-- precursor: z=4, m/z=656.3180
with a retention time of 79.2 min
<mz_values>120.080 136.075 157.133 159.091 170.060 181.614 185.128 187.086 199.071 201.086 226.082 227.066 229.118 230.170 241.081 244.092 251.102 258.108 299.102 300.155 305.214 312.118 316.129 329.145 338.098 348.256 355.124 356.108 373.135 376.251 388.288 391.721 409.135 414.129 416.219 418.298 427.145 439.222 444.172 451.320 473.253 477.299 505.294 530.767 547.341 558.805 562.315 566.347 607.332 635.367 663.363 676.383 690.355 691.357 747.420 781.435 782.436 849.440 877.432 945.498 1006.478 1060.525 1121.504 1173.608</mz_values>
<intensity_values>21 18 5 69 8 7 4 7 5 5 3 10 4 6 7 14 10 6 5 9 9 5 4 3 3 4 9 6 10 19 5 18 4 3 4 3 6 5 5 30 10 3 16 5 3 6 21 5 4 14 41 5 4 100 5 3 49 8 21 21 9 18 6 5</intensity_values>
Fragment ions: y1 = 451.32 | y2 = 566.35 | y3 = 635.37 | y4 = 782.44 | y4²⁺ = 391.72 | y5 = 945.50 | y5²⁺ = 473.25 | y6 = 1060.53 | y6²⁺ = 530.77 | y7 = 1173.61 | b1 = 376.25 | b2 = 505.29 | b3 = 562.32 | b4 = 691.36 | b5 = 877.43 | b6 = 1006.48 | b7 = 1121.50 | a1 = 348.26 | a2 = 477.30 | a4 = 663.36 | a5 = 849.44 | internal AL-CO = 157.13 | internal AL = 185.13 | internal EA = 201.09 | internal LD = 229.12 | internal DQ = 244.09 | internal QE = 258.11 | internal ALD = 300.16 | internal EW = 316.13 | internal QEA = 329.15 | internal EDQ-H2O = 355.12 | internal EDQ = 373.14 | internal DQEA = 444.17 | immonium F = 120.08 | immonium Y = 136.08 | immonium W = 159.09 | intact tag = 305.21
Hits:
- [+304.2071]-AEGEWEDQEALDYFS[-18.0106]DK[+304.2071] | 90%
Modified residues: a TMTpro tag on the N-terminus, dehydration on S15 and a TMTpro tag on K17
Molecular formula: C105[13C]14H170N22[15N]4O40
Calculated mass: 2621.2419 Da
Mass error: +0.4 ppm
Backbone bonds with an ion: 14 of 16
Protein match: Bcl-2-associated transcription factor 1 (BCLAF1, Q9NYF8)
Organism: Homo sapiens
Order not shown by the fragments: Q8-A10

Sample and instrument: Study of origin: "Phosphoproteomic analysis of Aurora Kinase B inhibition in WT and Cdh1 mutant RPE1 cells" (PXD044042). The sample is from Homo sapiens. Peptides were produced with trypsin as the protease. Instrument = Orbitrap Eclipse; fragmentation = HCD.